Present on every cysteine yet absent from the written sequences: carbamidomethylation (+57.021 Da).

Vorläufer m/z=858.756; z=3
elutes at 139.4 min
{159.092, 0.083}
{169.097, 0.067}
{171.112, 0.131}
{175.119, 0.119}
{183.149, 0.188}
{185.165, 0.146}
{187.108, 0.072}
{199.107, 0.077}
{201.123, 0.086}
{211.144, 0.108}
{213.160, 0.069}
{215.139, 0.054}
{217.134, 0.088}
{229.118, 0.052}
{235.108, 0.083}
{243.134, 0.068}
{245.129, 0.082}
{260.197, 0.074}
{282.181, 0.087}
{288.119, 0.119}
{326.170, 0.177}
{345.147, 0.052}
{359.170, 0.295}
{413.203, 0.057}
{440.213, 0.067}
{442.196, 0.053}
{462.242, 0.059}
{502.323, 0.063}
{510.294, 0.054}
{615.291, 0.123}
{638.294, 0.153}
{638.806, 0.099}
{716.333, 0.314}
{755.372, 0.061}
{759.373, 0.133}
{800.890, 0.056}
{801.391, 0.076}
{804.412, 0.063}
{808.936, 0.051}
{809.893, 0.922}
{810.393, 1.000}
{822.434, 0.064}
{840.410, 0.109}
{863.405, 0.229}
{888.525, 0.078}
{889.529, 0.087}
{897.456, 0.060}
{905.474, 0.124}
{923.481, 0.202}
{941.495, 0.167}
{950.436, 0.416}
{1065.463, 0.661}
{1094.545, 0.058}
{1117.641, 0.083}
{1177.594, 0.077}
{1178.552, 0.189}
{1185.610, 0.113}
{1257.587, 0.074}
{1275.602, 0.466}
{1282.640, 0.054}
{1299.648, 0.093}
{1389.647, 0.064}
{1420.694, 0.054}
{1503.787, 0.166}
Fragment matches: 175.119 (y1), 615.291 (y4), 716.333 (y5), 863.405 (y6), 950.436 (y7), 1065.463 (y8), 1178.552 (y9), 1275.602 (y10), 1389.647 (y11), 169.097 (b2), 282.181 (b3), 510.294 (b5), 941.495 (b9), 1185.610 (b11), 1299.648 (b12), 1257.587 (y10-H2O), 822.434 (b8-H2O), 923.481 (b9-H2O), 1282.640 (b12-NH3), 326.170 (internal PLD), 359.170 (internal PFN), 413.203 (internal PLDS), 440.213 (internal NPLD)
Best hit: APIIDQTTTPFNPLDSFTYNYR, 0.99
Mods: none; Elemental formula: C118H172N28O37; Monoisotopic mass: 2573.2438 Da; Explained intensity: 44%; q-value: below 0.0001; Source protein: Flagellar hook protein FlgE (flgE, O67711); Organism: Aquifex aeolicus; Residues whose order the peaks leave open: A1-P2, I4-D5, Q6-T9, P10-F11, Y19-Y21

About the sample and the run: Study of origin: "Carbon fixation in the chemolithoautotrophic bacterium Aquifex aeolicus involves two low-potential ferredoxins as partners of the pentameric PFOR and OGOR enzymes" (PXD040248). Taxon: Aquifex aeolicus. Sample details: strain: VF5; material: cells; medium: SME mineral medium with thiosulfate under H2/CO2; time: late exponential phase; extract: total protein extract (5% SDS), S-Trap digestion. The proteins were cleaved with trypsin. Instrument: Q Exactive; fragmentation: HCD.